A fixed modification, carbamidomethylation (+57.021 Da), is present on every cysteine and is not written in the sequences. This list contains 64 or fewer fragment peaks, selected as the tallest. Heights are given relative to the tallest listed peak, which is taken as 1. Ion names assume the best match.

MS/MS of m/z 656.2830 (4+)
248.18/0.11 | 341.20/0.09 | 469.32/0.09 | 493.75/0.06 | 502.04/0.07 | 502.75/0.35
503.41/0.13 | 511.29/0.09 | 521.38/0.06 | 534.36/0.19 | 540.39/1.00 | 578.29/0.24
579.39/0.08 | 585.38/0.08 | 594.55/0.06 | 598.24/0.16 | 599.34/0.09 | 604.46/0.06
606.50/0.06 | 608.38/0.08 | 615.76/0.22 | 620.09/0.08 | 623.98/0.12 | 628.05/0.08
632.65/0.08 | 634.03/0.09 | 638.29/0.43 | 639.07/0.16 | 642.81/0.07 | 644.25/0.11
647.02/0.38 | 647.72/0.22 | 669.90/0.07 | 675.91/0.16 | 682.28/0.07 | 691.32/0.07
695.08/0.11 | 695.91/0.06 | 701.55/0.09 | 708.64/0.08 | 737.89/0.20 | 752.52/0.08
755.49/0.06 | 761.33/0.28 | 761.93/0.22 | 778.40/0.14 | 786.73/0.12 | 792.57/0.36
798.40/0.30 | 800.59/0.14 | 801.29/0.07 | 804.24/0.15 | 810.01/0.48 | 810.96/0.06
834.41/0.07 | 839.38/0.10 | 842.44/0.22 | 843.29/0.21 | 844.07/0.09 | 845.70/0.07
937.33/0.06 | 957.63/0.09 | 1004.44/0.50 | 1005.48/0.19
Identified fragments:
y2	248.18
y5	521.38
y6	578.29
y7	691.32
y8	778.40
y10	1004.44
y10^2	502.75
y19^3	647.02
y20^3	675.91
y22^3	737.89
y24^3	804.24
b3	341.20
b6	598.24
b9	937.33
b9^2	469.32
b15^2	752.52
b16^2	810.01
b16^3	540.39
b24^3	792.57
y17-H2O^2	834.41
b19-H2O^2	957.63
y8-NH3 or y23^3	761.33
y6 M+1	579.39
y10 M+1	1005.48
Candidate sequences:
* PDQAADSDHPSSAHSDPESLGGTDTK, 0.99
Molecular formula: C105H160N32O47
Monoisotopic mass: 2621.1114 Da
Matched intensity: 53%
Bond coverage: 13 of 25
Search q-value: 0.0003
Measured neutral mass: 2621.103 Da
Cleavage: one end was not made by the enzyme
Residues the ladder does not order: P1-D2, A5-D6, D8-H9, P10-S15, P17-E18, G22-D24, T25-K26

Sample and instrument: Sample details: run type: standard; material: synthetic tryptic peptide pool. Instrument: Orbitrap Fusion ETD, CID. Fragment masses are of low resolution, good to about 0.5 m/z. Material: synthetic peptides.